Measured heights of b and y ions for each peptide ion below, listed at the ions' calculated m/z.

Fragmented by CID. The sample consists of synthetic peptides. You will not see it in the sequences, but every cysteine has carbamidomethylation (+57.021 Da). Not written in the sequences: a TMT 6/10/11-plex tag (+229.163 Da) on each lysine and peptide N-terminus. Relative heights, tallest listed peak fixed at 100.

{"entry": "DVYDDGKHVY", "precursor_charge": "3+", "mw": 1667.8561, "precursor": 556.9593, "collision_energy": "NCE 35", "mzs": [281.150, 416.748, 418.208, 444.266, 474.261, 607.329, 626.335, 662.840, 694.864, 722.356, 837.383], "intensities": [9, 59, 9, 3, 100, 3, 56, 6, 53, 75, 41], "label": ["y2", "y5(2+)", "y3", "b2", "y6(2+)", "b3", "b7(2+)", "y9(2+)", "b8(2+)", "b4", "b5"]}

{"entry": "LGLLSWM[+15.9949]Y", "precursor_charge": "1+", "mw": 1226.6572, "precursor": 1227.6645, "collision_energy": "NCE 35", "mzs": [400.276, 513.360, 515.196, 602.228, 626.444, 713.476, 715.312, 885.417, 899.555, 1046.591], "intensities": [16, 49, 3, 2, 82, 76, 3, 6, 100, 85], "label": ["b2", "b3", "y3", "y4", "b4", "b5", "y5", "y7", "b6", "b7"]}

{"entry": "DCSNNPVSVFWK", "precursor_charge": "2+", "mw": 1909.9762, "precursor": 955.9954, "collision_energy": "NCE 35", "mzs": [345.197, 376.276, 505.228, 562.355, 592.260, 706.303, 709.423, 808.492, 820.346, 895.524, 917.398, 994.592, 1016.467, 1091.645, 1103.499, 1202.567, 1205.688, 1319.731, 1349.636, 1406.763, 1535.715, 1566.794], "intensities": [14, 33, 8, 52, 7, 28, 100, 27, 97, 66, 15, 7, 44, 89, 25, 23, 20, 9, 38, 9, 17, 16], "label": ["b1", "y1", "b2", "y2", "b3", "b4", "y3", "y4", "b5", "y5", "b6", "y6", "b7", "y7", "b8", "b9", "y8", "y9", "b10", "y10", "b11", "y11"]}

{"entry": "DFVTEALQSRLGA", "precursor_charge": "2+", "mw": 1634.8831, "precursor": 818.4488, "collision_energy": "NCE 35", "mzs": [345.197, 416.262, 492.266, 503.294, 572.820, 591.334, 631.352, 646.354, 688.872, 692.382, 744.436, 745.414, 773.925, 821.424, 892.461, 944.516, 1005.545, 1045.564, 1133.604, 1144.632, 1220.636, 1291.700], "intensities": [71, 5, 63, 17, 1, 61, 19, 4, 87, 31, 36, 36, 42, 27, 78, 32, 50, 100, 25, 43, 8, 63], "label": ["b1", "y4", "b2", "y5", "y11(2+)", "b3", "y6", "y12(2+)", "b10(2+)", "b4", "y7", "b11(2+)", "b12(2+)", "b5", "b6", "y9", "b7", "y10", "b8", "y11", "b9", "y12"]}

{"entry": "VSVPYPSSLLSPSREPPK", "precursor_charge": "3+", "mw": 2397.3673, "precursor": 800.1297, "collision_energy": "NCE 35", "mzs": [329.239, 376.276, 416.271, 471.782, 473.328, 515.339, 520.309, 563.825, 570.381, 612.392, 620.367, 676.909, 699.424, 720.425, 763.941, 775.455, 812.467, 850.483, 893.999, 915.004, 942.557, 959.540, 963.530, 992.059, 1012.057, 1035.575, 1039.610, 1046.572, 1126.642, 1159.656, 1239.726, 1272.740, 1352.810, 1359.772, 1623.927, 1884.043], "intensities": [10, 14, 20, 1, 5, 20, 3, 2, 20, 3, 3, 1, 3, 3, 2, 17, 23, 5, 6, 20, 100, 1, 1, 9, 2, 31, 7, 2, 7, 2, 3, 2, 1, 2, 2, 1], "label": ["b1", "y1", "b2", "y6(2+)", "y2", "b3", "y7(2+)", "y8(2+)", "y3", "b4", "y9(2+)", "y10(2+)", "y4", "y11(2+)", "y12(2+)", "b5", "y13(2+)", "b14(2+)", "y14(2+)", "b15(2+)", "y6", "b7", "b16(2+)", "y16(2+)", "b17(2+)", "y17(2+)", "y7", "b8", "y8", "b9", "y9", "b10", "y10", "b11", "y13", "y15"]}

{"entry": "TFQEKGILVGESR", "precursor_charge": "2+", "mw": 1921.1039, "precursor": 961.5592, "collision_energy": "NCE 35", "mzs": [330.687, 331.218, 391.194, 415.740, 448.215, 478.286, 547.283, 575.337, 594.369, 606.345, 631.879, 658.890, 660.367, 688.421, 722.920, 735.387, 737.955, 766.466, 773.452, 796.454, 830.473, 874.503, 1092.645, 1149.667, 1187.731, 1262.751, 1316.774, 1375.835, 1444.832, 1474.903, 1531.925, 1591.901, 1660.967, 1748.000], "intensities": [3, 13, 4, 1, 27, 14, 21, 22, 31, 25, 36, 11, 43, 59, 11, 57, 46, 27, 19, 62, 100, 60, 36, 29, 83, 47, 24, 45, 18, 48, 9, 28, 61, 27], "label": ["y6(2+)", "b1", "y3", "y8(2+)", "y4", "b2", "y5", "b6(2+)", "y9(2+)", "b3", "b7(2+)", "y10(2+)", "y6", "b8(2+)", "y11(2+)", "b4", "b9(2+)", "b10(2+)", "y7", "y12(2+)", "y8", "b12(2+)", "b5", "b6", "y9", "b7", "y10", "b8", "y11", "b9", "b10", "y12", "b11", "b12"]}

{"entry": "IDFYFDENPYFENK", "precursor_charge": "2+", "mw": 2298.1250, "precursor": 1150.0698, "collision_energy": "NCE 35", "mzs": [343.254, 376.276, 458.281, 490.319, 605.350, 619.361, 766.430, 768.413, 915.481, 929.493, 1026.546, 1030.508, 1140.589, 1159.551, 1269.631, 1273.594, 1370.647, 1384.658, 1531.727, 1533.710, 1680.778, 1694.790, 1809.821, 1841.858, 1923.864, 1956.885], "intensities": [5, 8, 43, 13, 20, 13, 18, 21, 17, 9, 75, 100, 27, 15, 70, 45, 4, 18, 22, 12, 7, 9, 9, 24, 4, 7], "label": ["b1", "y1", "b2", "y2", "b3", "y3", "y4", "b4", "b5", "y5", "y6", "b6", "y7", "b7", "y8", "b8", "b9", "y9", "y10", "b10", "b11", "y11", "b12", "y12", "b13", "y13"]}

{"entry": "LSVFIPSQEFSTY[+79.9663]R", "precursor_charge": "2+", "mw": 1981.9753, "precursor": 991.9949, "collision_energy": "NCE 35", "mzs": [343.254, 418.149, 430.286, 505.703, 519.196, 529.355, 597.745, 606.228, 676.423, 727.821, 753.297, 777.355, 789.507, 820.871, 882.339, 886.560, 973.592, 1010.398, 1097.430, 1101.651, 1194.483, 1230.693, 1307.567, 1377.762, 1454.635, 1464.794, 1553.704, 1565.841, 1640.736, 1808.871], "intensities": [11, 2, 14, 4, 2, 24, 2, 5, 78, 1, 15, 2, 88, 3, 6, 6, 42, 2, 16, 5, 100, 9, 14, 7, 21, 2, 6, 1, 12, 3], "label": ["b1", "y2", "b2", "y7(2+)", "y3", "b3", "y9(2+)", "y4", "b4", "y11(2+)", "y5", "y12(2+)", "b5", "y13(2+)", "y6", "b6", "b7", "y7", "y8", "b8", "y9", "b9", "y10", "b10", "y11", "b11", "y12", "b12", "y13", "b13"]}

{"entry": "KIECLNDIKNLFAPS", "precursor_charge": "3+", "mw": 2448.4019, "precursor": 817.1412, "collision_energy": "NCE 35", "mzs": [415.281, 551.838, 608.860, 666.373, 722.915, 901.544, 958.566, 1005.593, 1015.108, 1088.642, 1118.677, 1124.161, 1331.739], "intensities": [3, 5, 5, 41, 8, 11, 5, 3, 22, 49, 5, 100, 3], "label": ["b3(2+)", "b5(2+)", "b6(2+)", "b7(2+)", "b8(2+)", "b9(2+)", "b10(2+)", "y7", "b11(2+)", "b12(2+)", "y8", "b13(2+)", "b7"]}

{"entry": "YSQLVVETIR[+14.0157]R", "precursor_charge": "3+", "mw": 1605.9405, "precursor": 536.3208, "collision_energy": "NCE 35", "mzs": [175.119, 229.664, 280.187, 345.236, 393.234, 394.243, 443.777, 458.320, 480.266, 500.319, 559.367, 564.348, 607.864, 608.324, 688.410, 716.922, 721.408, 787.478, 820.477, 886.547, 919.545, 1048.588, 1149.635], "intensities": [20, 4, 23, 9, 4, 15, 6, 6, 5, 5, 8, 2, 8, 55, 9, 100, 67, 12, 43, 2, 10, 11, 3], "label": ["y1", "y3(2+)", "y4(2+)", "y2", "b1", "y6(2+)", "y7(2+)", "y3", "b2", "y8(2+)", "y4", "y9(2+)", "y10(2+)", "b3", "y5", "b10(2+)", "b4", "y6", "b5", "y7", "b6", "b7", "b8"]}

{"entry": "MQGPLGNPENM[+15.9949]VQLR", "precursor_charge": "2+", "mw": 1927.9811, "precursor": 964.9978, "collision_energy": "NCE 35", "mzs": [361.211, 489.269, 546.291, 756.428, 776.408, 813.449, 927.492, 1002.504, 1116.547, 1153.587, 1173.568, 1267.630, 1383.705, 1440.726], "intensities": [30, 60, 40, 40, 30, 20, 100, 50, 10, 40, 20, 20, 20, 20], "label": ["b1", "b2", "b3", "b5", "y6", "b6", "b7", "y8", "y9", "b9", "y10", "b10", "y12", "y13"]}

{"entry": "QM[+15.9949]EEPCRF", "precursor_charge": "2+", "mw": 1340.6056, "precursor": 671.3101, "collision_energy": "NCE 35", "mzs": [579.271, 588.771, 634.307, 708.313, 763.349], "intensities": [100, 40, 40, 40, 100], "label": ["y4", "b7(2+)", "b3", "y5", "b4"]}

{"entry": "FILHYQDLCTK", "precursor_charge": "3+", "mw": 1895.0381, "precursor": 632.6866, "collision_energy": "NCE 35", "mzs": [370.736, 376.276, 377.239, 452.268, 477.323, 490.323, 497.265, 516.297, 573.811, 578.797, 603.407, 637.354, 647.327, 710.368, 740.466, 750.438, 760.892, 865.465, 903.529, 993.524, 1156.587], "intensities": [29, 12, 4, 8, 24, 6, 1, 29, 100, 4, 31, 13, 3, 13, 27, 21, 2, 27, 6, 9, 3], "label": ["b4(2+)", "y1", "b1", "b5(2+)", "y2", "b2", "y6(2+)", "b6(2+)", "b7(2+)", "y7(2+)", "b3", "y3", "y8(2+)", "b9(2+)", "b4", "y4", "b10(2+)", "y5", "b5", "y6", "y7"]}

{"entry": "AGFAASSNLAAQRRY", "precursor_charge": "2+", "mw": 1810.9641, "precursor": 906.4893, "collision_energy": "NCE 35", "mzs": [301.207, 338.182, 358.229, 505.297, 576.334, 647.371, 654.344, 693.379, 727.879, 734.403, 737.902, 756.389, 764.416, 815.952, 821.435, 877.500, 935.478, 991.543, 1048.562, 1078.575, 1119.600, 1165.607, 1190.637, 1236.644, 1307.682, 1318.695, 1474.796], "intensities": [3, 2, 4, 11, 13, 11, 2, 1, 1, 7, 12, 3, 2, 100, 3, 4, 9, 1, 9, 2, 8, 2, 6, 2, 2, 4, 8], "label": ["b1", "y2", "b2", "b3", "b4", "b5", "y12(2+)", "y5", "y13(2+)", "b6", "b13(2+)", "y14(2+)", "y6", "b14(2+)", "b7", "y7", "b8", "y8", "b9", "y9", "b10", "y10", "b11", "y11", "y12", "b12", "b13"]}